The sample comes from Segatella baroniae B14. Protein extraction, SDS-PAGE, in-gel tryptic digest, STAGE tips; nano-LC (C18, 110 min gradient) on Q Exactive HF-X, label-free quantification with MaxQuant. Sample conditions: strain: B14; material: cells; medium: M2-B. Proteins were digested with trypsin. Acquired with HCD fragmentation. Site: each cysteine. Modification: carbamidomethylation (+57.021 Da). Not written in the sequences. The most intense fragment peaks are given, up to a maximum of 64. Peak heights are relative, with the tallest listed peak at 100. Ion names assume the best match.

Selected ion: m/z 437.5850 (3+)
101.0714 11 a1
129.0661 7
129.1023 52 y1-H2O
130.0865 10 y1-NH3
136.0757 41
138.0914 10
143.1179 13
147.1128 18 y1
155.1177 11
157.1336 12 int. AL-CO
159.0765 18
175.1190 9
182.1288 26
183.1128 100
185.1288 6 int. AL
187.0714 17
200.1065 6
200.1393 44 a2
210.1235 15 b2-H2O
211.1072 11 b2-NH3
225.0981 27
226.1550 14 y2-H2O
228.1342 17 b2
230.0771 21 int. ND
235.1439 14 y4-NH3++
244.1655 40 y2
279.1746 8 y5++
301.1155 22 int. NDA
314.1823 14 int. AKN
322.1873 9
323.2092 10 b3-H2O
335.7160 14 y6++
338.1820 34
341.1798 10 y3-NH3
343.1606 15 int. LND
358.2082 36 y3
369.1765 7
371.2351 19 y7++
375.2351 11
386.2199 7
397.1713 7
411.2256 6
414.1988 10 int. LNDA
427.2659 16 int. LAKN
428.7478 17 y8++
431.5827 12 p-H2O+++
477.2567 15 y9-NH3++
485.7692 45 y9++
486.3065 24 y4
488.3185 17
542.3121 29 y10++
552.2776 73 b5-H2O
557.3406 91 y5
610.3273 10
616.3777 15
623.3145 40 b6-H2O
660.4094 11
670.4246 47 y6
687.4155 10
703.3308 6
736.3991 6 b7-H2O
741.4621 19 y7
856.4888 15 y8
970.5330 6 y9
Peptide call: QVLNDALAKNPK
P(correct): 99%
Modifications: none; Formula: C57H99N17O18; Theoretical neutral mass: 1309.7354 Da; Precursor error: -1.7 ppm; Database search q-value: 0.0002; Source protein: Putative tetratricopeptide repeat domain protein (PBR_1916, D8DZ11); Protein positions: 281-292; Neutral mass: 1309.733 Da; Residues the ladder does not order: Q1-V2
Probable co-eluting peptide: DAAQIISR [z=2] - y1 175.12, b2 187.07, y3 375.24, y4 488.32, y5 616.38, y6 687.42